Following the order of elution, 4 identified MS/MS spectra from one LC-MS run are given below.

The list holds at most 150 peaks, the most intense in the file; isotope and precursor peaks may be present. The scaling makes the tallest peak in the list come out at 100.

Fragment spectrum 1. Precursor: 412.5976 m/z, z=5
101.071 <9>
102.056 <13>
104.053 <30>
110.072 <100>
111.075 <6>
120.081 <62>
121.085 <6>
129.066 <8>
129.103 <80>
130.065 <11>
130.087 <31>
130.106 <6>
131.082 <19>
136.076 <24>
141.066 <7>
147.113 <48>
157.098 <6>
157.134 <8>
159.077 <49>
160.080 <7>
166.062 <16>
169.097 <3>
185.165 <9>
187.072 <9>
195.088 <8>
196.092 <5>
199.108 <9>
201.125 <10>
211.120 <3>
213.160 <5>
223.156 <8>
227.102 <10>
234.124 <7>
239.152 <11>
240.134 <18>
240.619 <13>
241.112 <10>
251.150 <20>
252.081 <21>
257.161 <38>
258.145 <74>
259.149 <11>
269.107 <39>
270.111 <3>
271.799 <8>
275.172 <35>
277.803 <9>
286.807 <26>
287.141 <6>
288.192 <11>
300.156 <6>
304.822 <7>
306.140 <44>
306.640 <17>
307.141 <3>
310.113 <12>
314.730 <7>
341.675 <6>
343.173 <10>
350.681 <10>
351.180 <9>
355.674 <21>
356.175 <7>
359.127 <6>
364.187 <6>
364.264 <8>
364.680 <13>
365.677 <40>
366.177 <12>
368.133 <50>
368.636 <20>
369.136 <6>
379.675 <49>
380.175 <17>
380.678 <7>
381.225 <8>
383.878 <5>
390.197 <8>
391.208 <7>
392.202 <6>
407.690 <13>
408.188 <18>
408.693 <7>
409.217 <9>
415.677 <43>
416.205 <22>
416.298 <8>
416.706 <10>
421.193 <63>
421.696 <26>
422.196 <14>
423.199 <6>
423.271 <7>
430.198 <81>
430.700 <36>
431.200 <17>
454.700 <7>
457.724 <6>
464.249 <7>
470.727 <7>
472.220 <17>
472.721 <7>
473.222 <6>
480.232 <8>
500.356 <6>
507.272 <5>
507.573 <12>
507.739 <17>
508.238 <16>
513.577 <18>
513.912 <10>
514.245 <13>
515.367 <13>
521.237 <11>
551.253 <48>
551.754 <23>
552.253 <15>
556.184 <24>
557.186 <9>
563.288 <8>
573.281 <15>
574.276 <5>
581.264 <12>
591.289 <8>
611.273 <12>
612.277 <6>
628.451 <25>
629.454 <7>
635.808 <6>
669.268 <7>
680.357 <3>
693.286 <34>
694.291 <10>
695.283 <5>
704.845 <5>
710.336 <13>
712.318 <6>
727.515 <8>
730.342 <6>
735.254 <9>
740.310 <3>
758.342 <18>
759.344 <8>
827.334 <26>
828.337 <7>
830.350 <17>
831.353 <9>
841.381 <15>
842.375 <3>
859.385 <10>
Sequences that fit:
1) MHARDFTVSALHGDMDQK (confidence 0.99)
Fragment ions: immonium Q (101.07), immonium M (104.05), immonium H (110.07), immonium H isotope (111.08), immonium F (120.08), immonium F isotope (121.09), y1-H2O (129.10), y1-NH3 (130.09), y1-H2O isotope (130.11), SA-CO internal (131.08), SA-H2O internal (141.07), y1 (147.11), SA internal (159.08), SA internal isotope (160.08), HG internal (195.09), TV internal (201.13), LH-CO internal (223.16), a2 (241.11), LH internal (251.15), y2-H2O (257.16), y2-NH3 (258.15), y2-NH3 isotope (259.15), b2 (269.11), b2 isotope (270.11), y2 (275.17), b5++ (306.14), b5++ isotope (306.64), b5++ 2nd isotope (307.14), HGD internal (310.11), ARD internal (343.17), b6++ (379.68), b6++ isotope (380.18), b6++ 2nd isotope (380.68), y3 (390.20), SALH internal (409.22), y7++ (415.68), b7-H2O++ (421.19), b7-H2O++ isotope (421.70), b7-H2O++ 2nd isotope (422.20), LHGD internal (423.20), b7++ (430.20), b7++ isotope (430.70), b7++ 2nd isotope (431.20), b8-H2O++ (470.73), y8++ (472.22), y8++ isotope (472.72), y8++ 2nd isotope (473.22), HARD internal (480.23), y9++ (507.74), y9++ isotope (508.24), b14+++ (513.58), b14+++ isotope (513.91), b9-H2O++ (514.25), y4 (521.24), y10++ (551.25), y10++ isotope (551.75), y10++ 2nd isotope (552.25), b5 (611.27), b5 isotope (612.28), y6 (693.29), y6 isotope (694.29), a6 (730.34), b6 (758.34), b6 isotope (759.34), y7 (830.35), y7 isotope (831.35), b7-H2O (841.38), b7 (859.39)

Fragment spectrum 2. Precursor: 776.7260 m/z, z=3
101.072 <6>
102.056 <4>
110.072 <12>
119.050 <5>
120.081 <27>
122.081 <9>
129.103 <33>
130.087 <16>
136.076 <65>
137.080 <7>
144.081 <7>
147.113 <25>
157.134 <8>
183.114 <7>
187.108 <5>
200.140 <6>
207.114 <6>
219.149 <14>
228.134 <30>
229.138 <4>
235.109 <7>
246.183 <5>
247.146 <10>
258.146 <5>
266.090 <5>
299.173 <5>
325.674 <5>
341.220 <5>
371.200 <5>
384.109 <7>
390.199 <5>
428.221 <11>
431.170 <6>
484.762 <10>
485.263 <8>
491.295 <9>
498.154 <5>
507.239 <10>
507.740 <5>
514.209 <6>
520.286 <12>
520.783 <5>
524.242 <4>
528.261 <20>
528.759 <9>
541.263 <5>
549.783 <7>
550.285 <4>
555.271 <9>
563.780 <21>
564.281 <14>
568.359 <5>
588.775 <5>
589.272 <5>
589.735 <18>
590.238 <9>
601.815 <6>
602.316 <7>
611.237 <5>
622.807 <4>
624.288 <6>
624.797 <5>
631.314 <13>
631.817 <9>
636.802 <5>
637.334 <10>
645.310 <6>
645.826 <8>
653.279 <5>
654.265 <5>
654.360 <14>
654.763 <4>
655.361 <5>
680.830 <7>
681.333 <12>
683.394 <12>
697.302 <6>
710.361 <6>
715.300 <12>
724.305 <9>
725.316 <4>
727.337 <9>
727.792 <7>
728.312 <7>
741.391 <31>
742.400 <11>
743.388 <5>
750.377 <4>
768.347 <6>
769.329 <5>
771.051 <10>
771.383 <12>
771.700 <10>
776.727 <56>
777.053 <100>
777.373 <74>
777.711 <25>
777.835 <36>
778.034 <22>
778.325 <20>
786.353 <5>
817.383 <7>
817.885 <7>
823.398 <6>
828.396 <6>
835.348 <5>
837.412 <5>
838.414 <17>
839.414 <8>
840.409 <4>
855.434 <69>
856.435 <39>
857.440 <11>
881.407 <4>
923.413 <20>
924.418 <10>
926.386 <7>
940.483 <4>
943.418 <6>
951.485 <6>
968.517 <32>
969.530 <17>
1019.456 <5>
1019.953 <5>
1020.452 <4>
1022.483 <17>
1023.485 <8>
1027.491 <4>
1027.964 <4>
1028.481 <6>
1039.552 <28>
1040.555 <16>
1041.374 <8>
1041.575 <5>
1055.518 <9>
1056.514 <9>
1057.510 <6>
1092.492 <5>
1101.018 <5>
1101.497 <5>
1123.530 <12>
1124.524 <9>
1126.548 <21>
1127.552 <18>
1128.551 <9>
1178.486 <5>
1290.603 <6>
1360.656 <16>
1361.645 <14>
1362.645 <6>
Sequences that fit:
1) LNIARN(+0.98)EQDAYAINSYTRSK (confidence 0.95)
Fragment ions: immonium Q (101.07), immonium E (102.06), y1-H2O (129.10), y1-NH3 (130.09), immonium Y (136.08), immonium Y isotope (137.08), y1 (147.11), a2 (200.14), AY-CO internal (207.11), b2 (228.13), b2 isotope (229.14), AY internal (235.11), NIA internal (299.17), b3 (341.22), y6++ (371.20), y7++ (428.22), y8++ (484.76), y8++ isotope (485.26), y4 (491.30), y9++ (520.29), y9++ isotope (520.78), b9++ (528.26), b9++ isotope (528.76), b10-NH3++ (555.27), b10++ (563.78), b10++ isotope (564.28), b5 (568.36), y10++ (601.82), y10++ isotope (602.32), b11-NH3++ (636.80), y11++ (637.33), b11++ (645.31), y5 (654.36), y5 isotope (655.36), b12++ (680.83), b6 (683.39), y6 (741.39), y6 isotope (742.40), precursor-NH3+++ (771.05), precursor-NH3+++ isotope (771.38), precursor+++ (776.73), y14++ (823.40), y7-NH3 (838.41), y7-NH3 isotope (839.41), y7-NH3 2nd isotope (840.41), y7 (855.43), y7 isotope (856.44), y7 2nd isotope (857.44), b8 (940.48), y8-NH3 (951.49), y8 (968.52), y9 (1039.55), y9 isotope (1040.56), b9 (1055.52), b9 isotope (1056.51), b9 2nd isotope (1057.51), b10 (1126.55), b10 isotope (1127.55), b10 2nd isotope (1128.55), b12 (1360.66)

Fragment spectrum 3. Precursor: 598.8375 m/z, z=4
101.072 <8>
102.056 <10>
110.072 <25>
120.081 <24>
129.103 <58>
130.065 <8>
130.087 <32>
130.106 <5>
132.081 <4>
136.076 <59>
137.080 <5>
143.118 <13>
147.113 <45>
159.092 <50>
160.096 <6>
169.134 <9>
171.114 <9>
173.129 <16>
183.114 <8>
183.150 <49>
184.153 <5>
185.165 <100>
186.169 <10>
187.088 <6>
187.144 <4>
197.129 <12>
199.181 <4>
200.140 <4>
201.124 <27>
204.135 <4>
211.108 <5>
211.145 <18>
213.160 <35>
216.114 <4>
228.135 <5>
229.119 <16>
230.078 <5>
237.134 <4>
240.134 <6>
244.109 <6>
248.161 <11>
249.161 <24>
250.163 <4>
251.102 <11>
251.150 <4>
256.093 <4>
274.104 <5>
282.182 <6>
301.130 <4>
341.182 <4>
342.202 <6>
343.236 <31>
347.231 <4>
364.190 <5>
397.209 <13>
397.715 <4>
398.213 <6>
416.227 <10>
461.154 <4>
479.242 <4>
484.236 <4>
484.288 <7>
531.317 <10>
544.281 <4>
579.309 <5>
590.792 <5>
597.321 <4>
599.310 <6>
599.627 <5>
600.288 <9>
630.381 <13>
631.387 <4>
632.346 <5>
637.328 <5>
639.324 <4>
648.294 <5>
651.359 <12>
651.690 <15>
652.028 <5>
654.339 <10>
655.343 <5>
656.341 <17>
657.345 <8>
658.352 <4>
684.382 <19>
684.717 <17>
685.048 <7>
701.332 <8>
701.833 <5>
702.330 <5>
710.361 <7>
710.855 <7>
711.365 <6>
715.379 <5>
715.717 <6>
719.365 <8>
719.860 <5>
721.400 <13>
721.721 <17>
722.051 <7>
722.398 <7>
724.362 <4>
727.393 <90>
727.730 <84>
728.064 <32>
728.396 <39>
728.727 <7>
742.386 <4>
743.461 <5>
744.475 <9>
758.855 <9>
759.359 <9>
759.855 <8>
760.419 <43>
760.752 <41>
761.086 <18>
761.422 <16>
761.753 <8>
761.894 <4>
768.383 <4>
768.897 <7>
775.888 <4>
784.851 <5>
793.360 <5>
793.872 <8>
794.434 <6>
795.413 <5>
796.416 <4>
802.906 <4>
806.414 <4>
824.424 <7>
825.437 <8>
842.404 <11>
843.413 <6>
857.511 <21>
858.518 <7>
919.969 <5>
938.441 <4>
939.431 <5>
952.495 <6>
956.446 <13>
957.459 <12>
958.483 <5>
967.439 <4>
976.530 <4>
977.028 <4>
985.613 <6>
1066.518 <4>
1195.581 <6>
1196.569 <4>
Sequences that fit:
1) IVEVGPRDGLQNEKNIVSTPVK (confidence 0.99)
Fragment ions: immonium Q (101.07), immonium E (102.06), y1-H2O (129.10), y1-NH3 (130.09), y1-H2O isotope (130.11), y1 (147.11), a2 (185.17), a2 isotope (186.17), b2 (213.16), b3 (342.20), y3 (343.24), y5 (531.32), y6 (630.38), y6 isotope (631.39), y17+++ (632.35), y18+++ (651.36), y18+++ isotope (651.69), y18+++ 2nd isotope (652.03), y19+++ (684.38), y19+++ isotope (684.72), y19+++ 2nd isotope (685.05), y20+++ (727.39), y20+++ isotope (727.73), y20+++ 2nd isotope (728.06), y20+++ 3rd isotope (728.40), y7 (743.46), y21+++ (760.42), y21+++ isotope (760.75), y21+++ 2nd isotope (761.09), y21+++ 3rd isotope (761.42), b15++ (825.44), y8 (857.51), y8 isotope (858.52), y18++ (976.53), y18++ isotope (977.03), y9 (985.61)
Probable second peptide in the scan: PIADSLGWNDAGDHVTK [z=3] - b2 (211.15), y2 (248.16), b3 (282.18), y3 (347.23), b4 (397.21), y4 (484.29), b6 (597.32), y6 (656.34), y8 (842.40), y9 (956.45)

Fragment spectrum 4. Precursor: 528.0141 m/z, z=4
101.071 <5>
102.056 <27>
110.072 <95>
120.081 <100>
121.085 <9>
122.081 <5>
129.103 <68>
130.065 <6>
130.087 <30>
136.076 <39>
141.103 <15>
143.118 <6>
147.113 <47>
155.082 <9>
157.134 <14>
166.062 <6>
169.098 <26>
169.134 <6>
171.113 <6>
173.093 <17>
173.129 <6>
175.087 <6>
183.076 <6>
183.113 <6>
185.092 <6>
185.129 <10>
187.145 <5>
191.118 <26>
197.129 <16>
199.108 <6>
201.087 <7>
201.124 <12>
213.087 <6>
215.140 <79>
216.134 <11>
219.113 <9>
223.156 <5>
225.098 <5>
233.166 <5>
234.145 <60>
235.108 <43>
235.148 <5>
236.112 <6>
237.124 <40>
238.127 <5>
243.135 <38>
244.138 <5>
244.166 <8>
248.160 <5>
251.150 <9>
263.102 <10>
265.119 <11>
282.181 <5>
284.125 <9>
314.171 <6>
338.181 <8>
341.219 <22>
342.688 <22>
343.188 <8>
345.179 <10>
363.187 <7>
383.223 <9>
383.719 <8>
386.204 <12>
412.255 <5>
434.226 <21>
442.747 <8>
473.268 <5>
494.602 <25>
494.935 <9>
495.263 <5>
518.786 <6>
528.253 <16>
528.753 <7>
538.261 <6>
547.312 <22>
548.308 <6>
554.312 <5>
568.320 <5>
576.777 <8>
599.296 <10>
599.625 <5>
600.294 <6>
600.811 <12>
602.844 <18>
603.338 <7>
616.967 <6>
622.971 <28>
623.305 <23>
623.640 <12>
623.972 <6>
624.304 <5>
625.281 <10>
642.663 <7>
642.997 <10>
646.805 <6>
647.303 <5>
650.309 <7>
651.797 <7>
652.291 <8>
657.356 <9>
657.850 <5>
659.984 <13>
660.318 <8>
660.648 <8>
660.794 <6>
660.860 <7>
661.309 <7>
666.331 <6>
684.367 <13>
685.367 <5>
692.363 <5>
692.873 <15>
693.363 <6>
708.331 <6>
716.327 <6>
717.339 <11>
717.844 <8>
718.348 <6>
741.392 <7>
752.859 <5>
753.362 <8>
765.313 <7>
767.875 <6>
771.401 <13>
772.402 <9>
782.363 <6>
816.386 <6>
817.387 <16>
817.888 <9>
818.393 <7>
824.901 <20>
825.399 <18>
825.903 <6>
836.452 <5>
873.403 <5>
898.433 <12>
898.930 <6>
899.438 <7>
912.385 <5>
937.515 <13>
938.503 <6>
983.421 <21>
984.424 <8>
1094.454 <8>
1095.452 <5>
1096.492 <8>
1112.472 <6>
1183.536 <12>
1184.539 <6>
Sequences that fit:
1) LEAFNSRYEDLSHLAESK (confidence 0.99)
Fragment ions: immonium E (102.06), immonium H (110.07), immonium F (120.08), immonium F isotope (121.09), y1-H2O (129.10), y1-NH3 (130.09), immonium Y (136.08), y1 (147.11), LA-CO internal (157.13), y3-H2O++ (173.09), LS-CO internal (173.13), EA-H2O internal (183.08), LS-H2O internal (183.11), LA internal (185.13), AF-CO internal (191.12), EA internal (201.09), LS internal (201.12), a2 (215.14), y2-H2O (216.13), AF internal (219.11), HL-CO internal (223.16), SH internal (225.10), y2 (234.15), y2 isotope (235.15), b2 (243.14), b2 isotope (244.14), HL internal (251.15), b3 (314.17), LSH internal (338.18), y6++ (342.69), y6++ isotope (343.19), y3-H2O (345.18), y3 (363.19), y7++ (386.20), y4 (434.23), y8++ (442.75), y5 (547.31), y15+++ (599.30), y15+++ isotope (599.63), y16+++ (622.97), y16+++ isotope (623.31), y16+++ 2nd isotope (623.64), y16+++ 3rd isotope (623.97), b11-NH3++ (661.31), y6 (684.37), y6 isotope (685.37), y13++ (767.88), y7 (771.40), y7 isotope (772.40), y14-NH3++ (816.39), y14++ (824.90), y14++ isotope (825.40), y14++ 2nd isotope (825.90), y15++ (898.43), y15++ isotope (898.93), y15++ 2nd isotope (899.44)

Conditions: Taxon: Homo sapiens. Conditions of this sample: method: Q Exactive, LC-MS/MS. Protease for the digest: trypsin. Fragmentation used: HCD.